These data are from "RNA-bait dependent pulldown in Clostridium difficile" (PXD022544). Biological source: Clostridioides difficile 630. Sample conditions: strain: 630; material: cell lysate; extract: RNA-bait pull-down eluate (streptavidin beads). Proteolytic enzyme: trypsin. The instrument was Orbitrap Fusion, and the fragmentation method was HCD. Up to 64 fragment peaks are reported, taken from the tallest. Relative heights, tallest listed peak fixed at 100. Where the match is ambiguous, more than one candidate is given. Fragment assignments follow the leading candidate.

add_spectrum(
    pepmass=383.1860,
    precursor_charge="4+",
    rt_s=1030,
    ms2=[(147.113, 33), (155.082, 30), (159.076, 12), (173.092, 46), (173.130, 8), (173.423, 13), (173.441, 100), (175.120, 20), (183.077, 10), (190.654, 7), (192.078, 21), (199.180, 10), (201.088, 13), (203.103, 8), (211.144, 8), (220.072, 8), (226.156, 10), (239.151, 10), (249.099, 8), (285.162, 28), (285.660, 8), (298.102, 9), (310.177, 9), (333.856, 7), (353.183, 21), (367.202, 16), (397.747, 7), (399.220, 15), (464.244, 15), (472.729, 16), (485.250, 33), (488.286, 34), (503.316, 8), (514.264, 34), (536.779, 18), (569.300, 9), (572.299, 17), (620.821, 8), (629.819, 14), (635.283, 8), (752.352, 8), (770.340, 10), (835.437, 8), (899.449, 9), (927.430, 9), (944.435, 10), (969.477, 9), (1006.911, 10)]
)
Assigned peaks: 147.113 y1; 310.177 y2; 367.202 y3; 944.435 y7; 472.729 y7++; 536.779 y8++; 572.299 y9++; 629.819 y10++; 201.088 b2; 927.430 y7-NH3; 183.077 b2-H2O; 173.092 a2
Plausible peptides:
1. AEADAKERYEGYK - 99%
Calculated mass: 1528.7158 Da; Explained intensity: 27%; Backbone bonds with an ion: 8 of 12; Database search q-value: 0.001; Protein's organism: Clostridioides difficile